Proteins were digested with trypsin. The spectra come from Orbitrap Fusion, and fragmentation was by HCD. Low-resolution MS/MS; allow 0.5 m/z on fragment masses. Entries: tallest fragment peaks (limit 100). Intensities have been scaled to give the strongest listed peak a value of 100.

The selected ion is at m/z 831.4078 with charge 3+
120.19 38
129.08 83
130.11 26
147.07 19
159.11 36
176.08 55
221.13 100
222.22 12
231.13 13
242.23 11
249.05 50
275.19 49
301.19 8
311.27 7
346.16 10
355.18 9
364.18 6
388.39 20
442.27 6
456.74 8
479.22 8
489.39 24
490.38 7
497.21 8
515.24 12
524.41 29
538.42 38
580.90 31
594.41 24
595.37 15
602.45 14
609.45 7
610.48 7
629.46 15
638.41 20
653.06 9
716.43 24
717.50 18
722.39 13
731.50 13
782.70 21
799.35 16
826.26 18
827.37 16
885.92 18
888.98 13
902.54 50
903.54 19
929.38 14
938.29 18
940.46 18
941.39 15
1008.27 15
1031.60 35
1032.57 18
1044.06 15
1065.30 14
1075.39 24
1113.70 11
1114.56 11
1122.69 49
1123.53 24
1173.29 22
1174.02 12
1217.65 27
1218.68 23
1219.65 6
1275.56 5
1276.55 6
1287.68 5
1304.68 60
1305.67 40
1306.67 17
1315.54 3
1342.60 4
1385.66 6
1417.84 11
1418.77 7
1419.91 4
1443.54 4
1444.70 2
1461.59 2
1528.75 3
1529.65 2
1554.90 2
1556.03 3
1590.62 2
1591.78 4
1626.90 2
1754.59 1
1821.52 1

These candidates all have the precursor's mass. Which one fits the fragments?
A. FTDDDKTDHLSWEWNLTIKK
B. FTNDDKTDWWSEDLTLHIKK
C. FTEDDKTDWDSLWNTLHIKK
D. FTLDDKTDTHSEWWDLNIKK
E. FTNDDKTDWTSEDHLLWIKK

Choice A (FTDDDKTDHLSWEWNLTIKK).

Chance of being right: 99%
Explained peaks: immonium F 120.19, y1-H2O 129.08, y1 147.07, immonium W 159.11, a2 221.13, b2-H2O 231.13, b2 249.05, y2 275.19, b3-H2O 346.16, b3 364.18, y3 388.39, b4 479.22, y4 489.39, y4 iso1 490.38, b9^2 538.42, y5 602.45, y9^2 609.45, b11-H2O^2 629.46, b11^2 638.41, y10^2 653.06, y6 716.43, b12-H2O^2 or b6 722.39, b12^2 731.50, y19^3 or b19^3 782.70, y14^2 885.92, b14^2 888.98, y7 902.54, y7 iso1 903.54, b8 938.29, y8 1031.60, y8 iso1 1032.57, b17-H2O^2 1044.06, y17^2 1065.30, b9 1075.39, y18-H2O^2 1113.70, y18^2 1122.69, y19^2 1173.29, b19^2 1174.02, y9 1217.65, y9 iso1 1218.68, b11 1275.56, y10-NH3 1287.68, y10 1304.68, y10 iso1 1305.67, y11 1417.84, y11 iso1 1418.77, b12-H2O 1443.54, b12-H2O iso1 1444.70, b12 1461.59, y12 1554.90, b13 1590.62